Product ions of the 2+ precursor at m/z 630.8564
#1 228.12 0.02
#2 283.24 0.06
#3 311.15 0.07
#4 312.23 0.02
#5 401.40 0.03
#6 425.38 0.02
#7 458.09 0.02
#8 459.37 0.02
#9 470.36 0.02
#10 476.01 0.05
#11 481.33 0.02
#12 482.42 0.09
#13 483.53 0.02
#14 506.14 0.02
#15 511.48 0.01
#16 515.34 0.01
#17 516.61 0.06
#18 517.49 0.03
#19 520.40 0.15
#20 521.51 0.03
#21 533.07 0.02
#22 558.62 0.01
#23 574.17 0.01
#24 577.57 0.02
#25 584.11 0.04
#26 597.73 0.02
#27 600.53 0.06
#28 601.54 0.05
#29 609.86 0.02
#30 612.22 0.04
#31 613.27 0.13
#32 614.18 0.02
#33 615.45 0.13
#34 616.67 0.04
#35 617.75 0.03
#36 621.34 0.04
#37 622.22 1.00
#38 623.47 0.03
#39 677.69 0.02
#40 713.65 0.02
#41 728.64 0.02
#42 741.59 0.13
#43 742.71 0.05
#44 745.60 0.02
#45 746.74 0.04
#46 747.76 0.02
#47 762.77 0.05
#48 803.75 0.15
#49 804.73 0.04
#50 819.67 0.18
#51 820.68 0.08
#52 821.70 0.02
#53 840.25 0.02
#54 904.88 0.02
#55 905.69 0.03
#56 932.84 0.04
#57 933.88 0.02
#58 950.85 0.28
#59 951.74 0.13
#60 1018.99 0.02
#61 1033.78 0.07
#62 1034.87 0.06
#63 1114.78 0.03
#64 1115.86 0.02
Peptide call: YFFGLLPYIK
Match confidence: 95%
Mods: none; Error: +2.2 ppm; Protein: Uncharacterized protein (SELMODRAFT_153928, D8S0J5); Location: 237-246; Species: Selaginella moellendorffii; Residues the ladder does not order: Y1-F2, P7-I9
Fragment ions: [(283.24, "a2"), (311.15, "b2"), (476.01, "y8^2"), (520.40, "y4"), (521.51, "y4 iso1"), (600.53, "a5"), (615.45, "y5-H2O"), (622.22, "precursor-H2O^2"), (728.64, "y6-H2O"), (741.59, "b6"), (742.71, "b6 iso1"), (746.74, "y6"), (747.76, "y6 iso1"), (803.75, "y7"), (804.73, "y7 iso1"), (950.85, "y8"), (951.74, "y8 iso1"), (1114.78, "b9"), (1115.86, "b9 iso1")]

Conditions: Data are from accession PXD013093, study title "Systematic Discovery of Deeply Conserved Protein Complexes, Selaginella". The material is from Selaginella moellendorffii. Recorded for this sample: run type: fraction series; material: green tissue; extract: native protein extract, size exclusion chromatography; fraction: SEC fraction 06. Peptides were generated by digestion with trypsin. Spectra from Orbitrap Fusion Lumos. Fragment m/z values are accurate only to about 0.5.